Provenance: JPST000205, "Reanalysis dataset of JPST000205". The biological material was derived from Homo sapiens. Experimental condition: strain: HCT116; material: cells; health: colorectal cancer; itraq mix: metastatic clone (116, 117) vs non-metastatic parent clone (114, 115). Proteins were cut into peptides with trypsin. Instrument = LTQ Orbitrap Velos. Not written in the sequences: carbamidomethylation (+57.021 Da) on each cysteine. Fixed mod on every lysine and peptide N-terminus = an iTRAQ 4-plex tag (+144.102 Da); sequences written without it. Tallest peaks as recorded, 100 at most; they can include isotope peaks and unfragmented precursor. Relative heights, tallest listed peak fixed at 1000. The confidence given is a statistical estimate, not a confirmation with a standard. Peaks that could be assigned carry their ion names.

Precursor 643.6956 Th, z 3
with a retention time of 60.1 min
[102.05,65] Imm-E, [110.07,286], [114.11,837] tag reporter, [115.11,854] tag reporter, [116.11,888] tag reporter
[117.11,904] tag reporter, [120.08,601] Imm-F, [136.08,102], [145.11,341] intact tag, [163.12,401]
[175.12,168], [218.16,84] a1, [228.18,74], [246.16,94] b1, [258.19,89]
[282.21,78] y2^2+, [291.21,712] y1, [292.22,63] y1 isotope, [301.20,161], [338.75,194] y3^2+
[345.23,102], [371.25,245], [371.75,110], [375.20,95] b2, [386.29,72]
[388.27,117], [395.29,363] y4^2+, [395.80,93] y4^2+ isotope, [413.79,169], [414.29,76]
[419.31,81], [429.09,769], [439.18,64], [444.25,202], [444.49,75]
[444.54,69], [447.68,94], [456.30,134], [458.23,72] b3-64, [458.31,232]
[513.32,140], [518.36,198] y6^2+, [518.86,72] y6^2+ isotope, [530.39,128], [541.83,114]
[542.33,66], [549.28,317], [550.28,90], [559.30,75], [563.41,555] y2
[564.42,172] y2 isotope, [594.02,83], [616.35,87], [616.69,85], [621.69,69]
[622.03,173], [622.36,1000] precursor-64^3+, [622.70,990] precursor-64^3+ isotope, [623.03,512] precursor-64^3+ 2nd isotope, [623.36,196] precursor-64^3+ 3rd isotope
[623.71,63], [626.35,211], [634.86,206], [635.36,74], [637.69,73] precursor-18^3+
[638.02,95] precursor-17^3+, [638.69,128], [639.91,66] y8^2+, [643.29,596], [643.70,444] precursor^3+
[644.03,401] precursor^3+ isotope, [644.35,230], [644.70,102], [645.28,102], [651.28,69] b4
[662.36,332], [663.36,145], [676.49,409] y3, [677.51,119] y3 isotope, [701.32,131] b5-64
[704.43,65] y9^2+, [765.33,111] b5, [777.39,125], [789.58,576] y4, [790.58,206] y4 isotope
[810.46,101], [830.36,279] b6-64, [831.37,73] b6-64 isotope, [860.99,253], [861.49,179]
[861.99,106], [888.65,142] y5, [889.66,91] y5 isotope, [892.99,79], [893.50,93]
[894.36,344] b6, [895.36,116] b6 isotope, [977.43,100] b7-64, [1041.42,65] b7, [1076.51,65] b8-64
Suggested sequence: TEM[Oxidation]ENEFVLIKK
How sure: 0.99
Mods: oxidation on M3
Theoretical neutral mass: 1928.0654 Da
Mass error: -0.2 ppm
Bonds covered: 11 of 11
From protein: Keratin, type II cytoskeletal 8 (KRT8, P05787)
Residues: 187-198
Species: Homo sapiens